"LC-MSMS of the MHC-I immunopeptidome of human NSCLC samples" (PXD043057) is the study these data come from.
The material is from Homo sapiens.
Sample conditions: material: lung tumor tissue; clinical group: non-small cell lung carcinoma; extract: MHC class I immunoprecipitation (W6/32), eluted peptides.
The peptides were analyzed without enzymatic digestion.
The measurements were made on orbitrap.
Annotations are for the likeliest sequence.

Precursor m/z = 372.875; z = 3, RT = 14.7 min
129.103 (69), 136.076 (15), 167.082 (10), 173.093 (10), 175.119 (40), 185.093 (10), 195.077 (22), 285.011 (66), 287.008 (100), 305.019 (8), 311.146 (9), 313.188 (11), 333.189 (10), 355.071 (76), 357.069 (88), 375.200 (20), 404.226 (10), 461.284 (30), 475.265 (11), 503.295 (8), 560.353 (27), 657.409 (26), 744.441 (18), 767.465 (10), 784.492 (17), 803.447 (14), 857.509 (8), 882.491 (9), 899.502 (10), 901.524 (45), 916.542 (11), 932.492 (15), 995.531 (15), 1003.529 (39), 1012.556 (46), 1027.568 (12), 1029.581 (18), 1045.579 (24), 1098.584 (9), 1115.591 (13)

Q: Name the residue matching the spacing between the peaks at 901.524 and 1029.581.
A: The residue matching the gap of 128.057 is glutamine (Q), residue mass 128.059.

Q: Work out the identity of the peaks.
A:
y1+ 175.119
y3+ 375.200
y4+ 503.295
y7+ 901.524
y8+ 1029.581
y8-NH3+ 1012.556

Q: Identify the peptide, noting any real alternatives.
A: SQERIKAER [99%]

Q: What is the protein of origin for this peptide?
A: Transcription factor Jun (JUN, P05412), residues 249 to 257.

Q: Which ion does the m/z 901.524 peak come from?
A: The peak at m/z 901.524 is assigned to y7+, which represents the last 7 residues (ERIKAER), charge 1+.